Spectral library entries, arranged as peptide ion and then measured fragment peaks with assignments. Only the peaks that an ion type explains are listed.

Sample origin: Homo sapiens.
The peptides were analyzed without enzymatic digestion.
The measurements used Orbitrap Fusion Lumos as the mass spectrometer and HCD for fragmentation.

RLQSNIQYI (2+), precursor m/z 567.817
132.102 10 y(1)
136.076 57 imm Y
242.149 3 LQ internal
264.134 2 QY-CO internal
270.191 2 b(2)
291.161 4 b(5)-H2O 2+
292.128 2 QY internal
295.165 32 y(2)
300.166 4 b(5) 2+
356.709 10 b(6) 2+
398.251 7 b(3)
405.213 4 y(3)-H2O
412.224 3 b(7)-NH3 2+
485.285 5 b(4)
502.269 4 b(8) 2+
599.326 43 b(5)
684.415 14 a(6)
712.411 29 b(6)
812.474 23 a(7)
823.443 2 b(7)-NH3
840.469 100 b(7)
975.536 7 a(8)
986.508 4 b(8)-NH3
1003.532 16 b(8)
Match confidence: 99%

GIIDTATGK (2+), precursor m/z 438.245
129.102 56 y(1)-H2O
130.086 10 y(1)-NH3
143.118 100 a(2)
147.113 10 y(1)
171.113 16 b(2)
187.108 7 y(2)-NH3
204.134 11 y(2)
305.182 25 y(3)
477.266 29 y(5)
574.283 7 y(6)-H2O
592.294 63 y(6)
687.370 10 y(7)-H2O
705.376 91 y(7)
Match confidence: 99%

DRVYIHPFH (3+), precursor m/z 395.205
110.071 100 imm H
120.081 26 imm F
136.076 35 imm Y
156.077 66 y(1)
200.603 7 y(3) 2+
255.109 6 b(2)-NH3
272.135 8 b(2)
285.135 5 y(2)-H2O
303.145 23 y(2)
371.204 12 b(3)
400.198 24 y(3)
506.273 16 a(4)
519.248 7 y(4)-H2O
534.267 41 b(4)
619.356 47 a(5)
647.351 44 b(5)
784.411 10 b(6)
Match confidence: 99%

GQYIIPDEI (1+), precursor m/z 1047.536
136.076 8 imm Y
186.087 49 b(2)
213.087 18 PD internal
245.078 7 DE internal
249.159 15 YI-CO internal
261.143 6 y(2)
277.155 14 YI internal
342.130 28 PDE internal
349.150 100 b(3)
434.239 25 a(4)
445.208 8 b(4)-NH3
455.213 7 y(4)-H2O
462.234 32 b(4)
473.224 38 y(4)
586.311 8 y(5)
Match confidence: 99%